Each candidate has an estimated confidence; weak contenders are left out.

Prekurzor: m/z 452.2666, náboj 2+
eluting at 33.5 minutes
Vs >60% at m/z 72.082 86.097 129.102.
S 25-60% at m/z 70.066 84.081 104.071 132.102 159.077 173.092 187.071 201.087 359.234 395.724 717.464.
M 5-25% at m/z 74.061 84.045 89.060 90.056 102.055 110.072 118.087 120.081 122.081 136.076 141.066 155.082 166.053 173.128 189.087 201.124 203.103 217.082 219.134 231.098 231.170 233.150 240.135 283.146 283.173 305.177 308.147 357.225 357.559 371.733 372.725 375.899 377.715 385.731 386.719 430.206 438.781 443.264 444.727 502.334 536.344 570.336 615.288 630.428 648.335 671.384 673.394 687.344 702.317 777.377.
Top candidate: GESKRITL, 0.95
Precursor error: +0.1 ppm
Intensity explained: 40%
Species: Homo sapiens
Observed mass: 902.519 Da
Order not fixed by the main ion series: G1-E2, R5-I6
Peak labels: 132.102 -> y1, 233.150 -> y2, 502.334 -> y4, 630.428 -> y5, 717.464 -> y6, 359.234 -> y6++, 187.071 -> b2, 671.384 -> b6, 386.719 -> b7++, 377.715 -> b7-H2O++, 159.077 -> a2, 443.264 -> parent-H2O++, 74.061 -> T immonium, 84.045 -> E-H2O immonium, 84.081 -> K-NH3 immonium, 86.097 -> L/I immonium, 102.055 -> E immonium

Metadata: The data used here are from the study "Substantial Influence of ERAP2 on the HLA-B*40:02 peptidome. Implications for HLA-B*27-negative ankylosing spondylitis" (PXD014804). Species sampled: Homo sapiens. Sample conditions: strain: HMy2.C1R transfected with HLA-B*40:02; material: B lymphoblastoid cells; extract: HLA class I-bound peptides (W6/32 immunoaffinity, acid elution). The workflow contained no protease digestion step. MS2 spectra: HCD, acquired on Q Exactive.